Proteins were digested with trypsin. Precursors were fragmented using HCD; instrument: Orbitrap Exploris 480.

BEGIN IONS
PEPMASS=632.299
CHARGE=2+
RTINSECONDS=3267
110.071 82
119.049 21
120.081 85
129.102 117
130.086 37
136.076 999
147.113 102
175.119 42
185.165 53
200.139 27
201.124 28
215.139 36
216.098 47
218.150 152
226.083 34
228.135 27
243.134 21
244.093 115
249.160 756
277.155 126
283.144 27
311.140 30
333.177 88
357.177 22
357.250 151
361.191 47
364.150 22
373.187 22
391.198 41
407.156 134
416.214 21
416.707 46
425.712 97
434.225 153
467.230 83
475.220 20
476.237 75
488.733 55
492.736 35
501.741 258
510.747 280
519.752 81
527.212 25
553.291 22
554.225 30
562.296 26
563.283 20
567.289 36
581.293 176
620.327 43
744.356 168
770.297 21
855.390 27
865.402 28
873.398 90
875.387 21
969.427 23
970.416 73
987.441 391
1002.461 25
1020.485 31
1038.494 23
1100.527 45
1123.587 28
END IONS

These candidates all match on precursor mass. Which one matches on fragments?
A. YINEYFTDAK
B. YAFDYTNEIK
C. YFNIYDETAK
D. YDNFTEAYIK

The answer is YINEYFTDAK, option A.

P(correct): 99%
Interpreted peaks:
- 120.081: imm(F)
- 129.102: y1-H2O
- 130.086: y1-NH3
- 136.076: imm(Y)
- 147.113: y1
- 200.139: y2-H2O
- 201.124: y2-NH3
- 216.098: NE-CO internal
- 218.150: y2
- 226.083: NE-H2O internal
- 228.135: IN internal
- 244.093: NE internal
- 249.160: a2
- 277.155: b2
- 283.144: YF-CO internal
- 311.140: YF internal
- 333.177: y3
- 357.177: INE internal
- 364.150: FTD internal
- 373.187: b3-H2O
- 391.198: b3
- 407.156: NEY internal
- 416.214: y4-H2O
- 434.225: y4
- 527.212: YFTD internal
- 554.225: NEYF internal
- 563.283: y5-H2O
- 581.293: y5
- 744.356: y6
- 855.390: y7-H2O
- 873.398: y7
- 969.427: y8-H2O
- 970.416: y8-NH3
- 987.441: y8
- 1100.527: y9